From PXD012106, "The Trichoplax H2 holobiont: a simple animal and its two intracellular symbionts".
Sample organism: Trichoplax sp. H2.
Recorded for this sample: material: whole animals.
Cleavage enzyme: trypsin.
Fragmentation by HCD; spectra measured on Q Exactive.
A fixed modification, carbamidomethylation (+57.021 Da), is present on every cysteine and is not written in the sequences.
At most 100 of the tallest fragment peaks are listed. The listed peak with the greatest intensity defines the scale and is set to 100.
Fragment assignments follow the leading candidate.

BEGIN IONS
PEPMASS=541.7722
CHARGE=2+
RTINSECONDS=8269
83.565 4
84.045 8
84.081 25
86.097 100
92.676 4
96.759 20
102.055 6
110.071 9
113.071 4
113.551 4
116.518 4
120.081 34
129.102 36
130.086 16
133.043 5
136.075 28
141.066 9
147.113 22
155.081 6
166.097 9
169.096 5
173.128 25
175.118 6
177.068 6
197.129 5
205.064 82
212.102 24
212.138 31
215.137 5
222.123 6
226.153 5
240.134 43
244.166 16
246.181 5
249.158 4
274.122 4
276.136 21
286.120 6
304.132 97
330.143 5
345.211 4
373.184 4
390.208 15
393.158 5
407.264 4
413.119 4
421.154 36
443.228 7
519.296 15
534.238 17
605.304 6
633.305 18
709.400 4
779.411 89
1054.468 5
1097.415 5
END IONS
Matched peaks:
mz,ion
147.113,y1 +K
246.181,y2 +V
519.296,y4 +CI
779.411,y6 +PY
390.208,y6^2
205.064,b2 +M[Oxidation]G
304.132,b3 +V
129.102,y1-H2O
130.086,y1-NH3
141.066,b2-CH4SO
240.134,b3-CH4SO
286.120,b3-H2O
177.068,a2
276.136,a3
197.129,internal VP
274.122,internal CI
421.154,internal PYC
534.238,internal PYCI
633.305,internal PYCIV
84.081,imm(K-NH3)
86.097,imm(L/I)
133.043,imm(C(cam))
136.075,imm(Y)
Hits:
* M[Oxidation]GVPYCIVK, 0.99
Modifications: oxidation on M1 | Chemical formula: C48H79N11O13S2 | Theoretical neutral mass: 1081.5300 Da | Mass error: -0.2 ppm | Intensity explained: 70% | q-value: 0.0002 | Source protein: 60S ribosomal protein L7a (TRIADDRAFT_37190, B3RP05) | Neutral mass: 1081.530 Da | Stretches of unproven order: M1-G2, P4-Y5, C6-I7